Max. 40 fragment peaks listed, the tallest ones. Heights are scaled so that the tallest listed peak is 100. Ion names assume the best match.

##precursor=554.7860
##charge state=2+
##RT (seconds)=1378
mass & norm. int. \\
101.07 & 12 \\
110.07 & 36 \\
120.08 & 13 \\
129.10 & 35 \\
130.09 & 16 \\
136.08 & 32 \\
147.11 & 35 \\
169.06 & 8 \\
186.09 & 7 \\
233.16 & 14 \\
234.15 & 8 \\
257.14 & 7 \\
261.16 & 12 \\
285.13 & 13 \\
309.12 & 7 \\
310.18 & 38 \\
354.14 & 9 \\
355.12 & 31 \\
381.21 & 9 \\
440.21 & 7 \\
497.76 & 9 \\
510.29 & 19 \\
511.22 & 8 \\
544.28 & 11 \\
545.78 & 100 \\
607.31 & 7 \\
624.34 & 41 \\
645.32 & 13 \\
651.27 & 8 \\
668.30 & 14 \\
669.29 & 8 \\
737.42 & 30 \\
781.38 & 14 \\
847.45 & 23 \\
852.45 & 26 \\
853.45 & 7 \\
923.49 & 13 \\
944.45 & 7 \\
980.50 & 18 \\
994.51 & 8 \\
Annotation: y1 147.11, y2 310.18, y4 510.29, y5 624.34, y6 737.42, y7 852.45, y8 923.49, y9 980.50, b2 186.09, y1-H2O 129.10, y1-NH3 130.09, y5-NH3 607.31, b2-NH3 169.06, b4-H2O 354.14, b4-NH3 355.12, b7-H2O 668.30, b7-NH3 669.29, b8-H2O 781.38, b9-H2O 944.45, a1 101.07, p-H2O++ 545.78, Y immonium 136.08
Sequence: QGADLNSLYK [very high]
Monoisotopic mass: 1107.5560 Da; Explained intensity: 71%; Cleavages seen: 8 of 9; From protein: Outer membrane protein beta-barrel domain-containing protein (Celly_0904, F0RDI8); Location: 75-84

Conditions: The study covers Cellulophaga lytica and Pseudosulfitobacter pseudonitzschiae. Conditions of this sample: material: cells from agar colonies; medium: RMAR agar (1.2% agar). The enzyme used for digestion was trypsin. MS/MS on Orbitrap Exploris 480, fragmentation by HCD.